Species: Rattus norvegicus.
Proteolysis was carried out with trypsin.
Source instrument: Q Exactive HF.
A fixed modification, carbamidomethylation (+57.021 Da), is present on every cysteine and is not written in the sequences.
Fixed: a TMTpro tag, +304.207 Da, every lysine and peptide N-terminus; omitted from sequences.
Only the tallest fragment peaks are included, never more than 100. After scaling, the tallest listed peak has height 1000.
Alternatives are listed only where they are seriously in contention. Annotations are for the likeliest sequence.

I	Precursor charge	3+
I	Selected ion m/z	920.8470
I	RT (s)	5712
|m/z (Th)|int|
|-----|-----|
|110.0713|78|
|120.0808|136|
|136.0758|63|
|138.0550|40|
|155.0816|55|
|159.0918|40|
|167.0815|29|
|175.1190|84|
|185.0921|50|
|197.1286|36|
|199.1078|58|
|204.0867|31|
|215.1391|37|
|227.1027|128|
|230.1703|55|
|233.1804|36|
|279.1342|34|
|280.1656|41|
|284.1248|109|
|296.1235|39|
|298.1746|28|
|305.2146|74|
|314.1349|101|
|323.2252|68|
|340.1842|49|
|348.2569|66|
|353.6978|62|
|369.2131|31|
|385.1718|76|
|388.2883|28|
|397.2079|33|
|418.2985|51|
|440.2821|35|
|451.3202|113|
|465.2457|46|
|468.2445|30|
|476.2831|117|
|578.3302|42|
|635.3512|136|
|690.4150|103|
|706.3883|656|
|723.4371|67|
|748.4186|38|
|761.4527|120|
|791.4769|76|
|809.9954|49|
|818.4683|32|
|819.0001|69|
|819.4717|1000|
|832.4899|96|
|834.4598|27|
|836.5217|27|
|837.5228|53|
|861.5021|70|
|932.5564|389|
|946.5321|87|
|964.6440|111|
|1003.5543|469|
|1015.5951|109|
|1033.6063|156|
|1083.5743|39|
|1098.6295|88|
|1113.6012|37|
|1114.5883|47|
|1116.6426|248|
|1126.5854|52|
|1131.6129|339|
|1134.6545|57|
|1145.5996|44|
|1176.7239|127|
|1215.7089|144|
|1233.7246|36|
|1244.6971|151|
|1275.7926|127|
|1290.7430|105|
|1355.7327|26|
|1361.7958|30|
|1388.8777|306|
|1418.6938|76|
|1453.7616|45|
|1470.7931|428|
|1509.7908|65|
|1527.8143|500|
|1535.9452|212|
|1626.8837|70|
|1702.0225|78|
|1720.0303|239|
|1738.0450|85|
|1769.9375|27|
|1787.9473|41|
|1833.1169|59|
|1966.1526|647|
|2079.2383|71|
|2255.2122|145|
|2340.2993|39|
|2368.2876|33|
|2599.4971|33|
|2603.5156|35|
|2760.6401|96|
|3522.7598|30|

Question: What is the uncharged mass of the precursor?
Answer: By the relation M = (m/z − 1.00728) × 3, M is 2759.519 Da.

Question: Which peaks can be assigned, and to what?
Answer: [(155.0816, "GP internal"), (175.1190, "y1"), (197.1286, "IT-H2O internal"), (199.1078, "PE-CO internal"), (215.1391, "IT internal"), (227.1027, "PE internal"), (284.1248, "GPE internal"), (305.2146, "cleaved tag"), (340.1842, "PEL internal"), (397.2079, "GPEL internal"), (465.2457, "b1"), (468.2445, "PELQ internal"), (476.2831, "y4"), (578.3302, "b2"), (635.3512, "b3"), (690.4150, "y6"), (706.3883, "b4"), (761.4527, "y7"), (791.4769, "a5"), (819.4717, "b5"), (832.4899, "y8"), (932.5564, "b6"), (946.5321, "y9"), (1003.5543, "y10"), (1015.5951, "b7-H2O"), (1033.6063, "b7"), (1113.6012, "y11-H2O"), (1114.5883, "y11-NH3"), (1116.6426, "b8-H2O"), (1131.6129, "y11"), (1134.6545, "b8"), (1215.7089, "b9-H2O"), (1233.7246, "b9"), (1244.6971, "y12"), (1290.7430, "b10"), (1355.7327, "y13-H2O"), (1453.7616, "y14-NH3"), (1470.7931, "y14"), (1509.7908, "y15-H2O"), (1527.8143, "y15"), (1626.8837, "y16")]

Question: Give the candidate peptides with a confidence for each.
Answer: CLGAIITTVGPELQGNAATISTIR (confident)

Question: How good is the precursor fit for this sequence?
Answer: From the calculated m/z, 920.8465, an error of +0.6 ppm follows.

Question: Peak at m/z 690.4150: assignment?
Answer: The annotation at m/z 690.4150 is y6, which stands for the last 6 residues (TISTIR), charge 1+.

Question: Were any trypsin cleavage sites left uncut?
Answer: Missed sites: 0.